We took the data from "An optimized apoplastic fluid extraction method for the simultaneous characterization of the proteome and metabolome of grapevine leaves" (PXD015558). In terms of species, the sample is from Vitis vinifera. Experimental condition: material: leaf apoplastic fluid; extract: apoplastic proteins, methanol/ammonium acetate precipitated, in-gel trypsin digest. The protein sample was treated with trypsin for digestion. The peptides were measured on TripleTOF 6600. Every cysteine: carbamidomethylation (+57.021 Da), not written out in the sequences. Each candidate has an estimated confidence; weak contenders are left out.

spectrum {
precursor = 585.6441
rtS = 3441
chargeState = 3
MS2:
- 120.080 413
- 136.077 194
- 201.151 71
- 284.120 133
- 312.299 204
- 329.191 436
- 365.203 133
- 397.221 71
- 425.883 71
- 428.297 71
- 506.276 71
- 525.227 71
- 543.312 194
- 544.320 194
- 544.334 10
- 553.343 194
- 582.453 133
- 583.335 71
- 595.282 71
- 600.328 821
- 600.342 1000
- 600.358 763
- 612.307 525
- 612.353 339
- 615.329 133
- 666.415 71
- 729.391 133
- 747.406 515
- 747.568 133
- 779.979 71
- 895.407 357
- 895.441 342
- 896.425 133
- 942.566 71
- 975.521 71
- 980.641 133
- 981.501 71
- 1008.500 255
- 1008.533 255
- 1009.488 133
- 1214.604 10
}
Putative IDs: unidentified
Measured neutral mass: 1753.910 Da